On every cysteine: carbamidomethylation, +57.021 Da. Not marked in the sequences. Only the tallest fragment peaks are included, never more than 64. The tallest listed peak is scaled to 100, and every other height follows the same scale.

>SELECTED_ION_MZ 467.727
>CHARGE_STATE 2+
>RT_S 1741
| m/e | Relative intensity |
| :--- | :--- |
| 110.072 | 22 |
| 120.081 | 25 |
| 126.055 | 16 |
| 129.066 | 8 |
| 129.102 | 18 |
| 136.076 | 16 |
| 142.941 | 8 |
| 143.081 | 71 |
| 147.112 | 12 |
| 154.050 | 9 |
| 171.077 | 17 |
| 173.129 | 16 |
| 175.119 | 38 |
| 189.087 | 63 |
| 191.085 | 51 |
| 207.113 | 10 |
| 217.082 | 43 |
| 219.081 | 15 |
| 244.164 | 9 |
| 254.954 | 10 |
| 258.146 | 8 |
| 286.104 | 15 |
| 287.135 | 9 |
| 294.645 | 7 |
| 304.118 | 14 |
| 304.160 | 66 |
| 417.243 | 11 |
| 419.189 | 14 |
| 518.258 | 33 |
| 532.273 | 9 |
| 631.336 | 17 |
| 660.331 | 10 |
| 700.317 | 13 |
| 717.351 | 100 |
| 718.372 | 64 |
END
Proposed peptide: SESIVDER [near certain]
Formula: C37H63N11O17; Monoisotopic mass: 933.4403 Da; Bonds covered: 6 of 7; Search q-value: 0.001; Measured neutral mass: 933.439 Da; Termini: one end was not made by the enzyme
Peaks accounted for: 304.160 -> y2; 718.372 -> y6; 189.087 -> a2; 217.082 -> b2; 175.119 -> y1; 518.258 -> y4; 631.336 -> y5; 286.104 -> b3-H2O; 419.189 -> y3; 304.118 -> b3; 287.135 -> y2-NH3

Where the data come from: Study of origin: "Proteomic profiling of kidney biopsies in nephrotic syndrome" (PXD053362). Derived from Homo sapiens. The sample: material: laser-microdissected kidney biopsy tissue (FFPE); clinical group: idiopathic nephrotic syndrome. Digestion protease: trypsin. Acquisition details: instrument Orbitrap Exploris 480, fragmentation HCD.